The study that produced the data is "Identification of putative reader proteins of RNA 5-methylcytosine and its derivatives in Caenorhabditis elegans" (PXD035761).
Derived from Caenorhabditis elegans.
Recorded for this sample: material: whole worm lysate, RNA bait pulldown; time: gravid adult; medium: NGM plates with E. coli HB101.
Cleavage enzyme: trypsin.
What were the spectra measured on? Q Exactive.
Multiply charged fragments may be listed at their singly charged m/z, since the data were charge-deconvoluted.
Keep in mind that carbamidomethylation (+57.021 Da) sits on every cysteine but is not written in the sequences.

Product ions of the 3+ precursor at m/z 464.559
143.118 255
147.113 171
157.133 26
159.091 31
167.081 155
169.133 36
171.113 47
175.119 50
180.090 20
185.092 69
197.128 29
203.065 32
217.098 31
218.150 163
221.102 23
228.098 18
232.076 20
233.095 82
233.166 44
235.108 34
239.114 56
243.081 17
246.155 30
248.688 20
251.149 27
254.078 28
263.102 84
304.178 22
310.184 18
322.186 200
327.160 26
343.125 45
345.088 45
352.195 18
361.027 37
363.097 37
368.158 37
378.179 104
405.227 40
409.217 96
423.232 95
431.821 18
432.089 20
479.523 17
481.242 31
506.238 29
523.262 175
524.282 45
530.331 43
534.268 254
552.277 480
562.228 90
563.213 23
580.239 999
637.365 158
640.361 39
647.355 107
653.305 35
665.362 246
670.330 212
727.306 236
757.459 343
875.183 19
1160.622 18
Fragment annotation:
y1: 147.113
y2: 218.150
y3: 378.179
y5: 580.239
y6: 727.306
b3: 322.186
b4: 423.232
b5: 552.277
b6: 665.362
y5-H2O: 562.228
y5-NH3: 563.213
b3-H2O: 304.178
b4-H2O: 405.227
b5-H2O: 534.268
b6-H2O: 647.355
a2: 157.133
a5: 524.282
a6: 637.365
internal DS: 203.065
internal HT-H2O: 221.102
internal CA: 232.076
internal FD-CO: 235.108
internal HT: 239.114
internal LH: 251.149
internal FD: 263.102
internal DSC-H2O: 345.088
internal LHT: 352.195
internal DSC: 363.097
internal HTE: 368.158
internal LHTE: 481.242
Proposed peptide: ALHTELFDSCAK [very strong]
Molecular formula: C60H94N16O20S; Theoretical neutral mass: 1390.6551 Da; Explained intensity: 64%; Backbone bonds with an ion: 8 of 11; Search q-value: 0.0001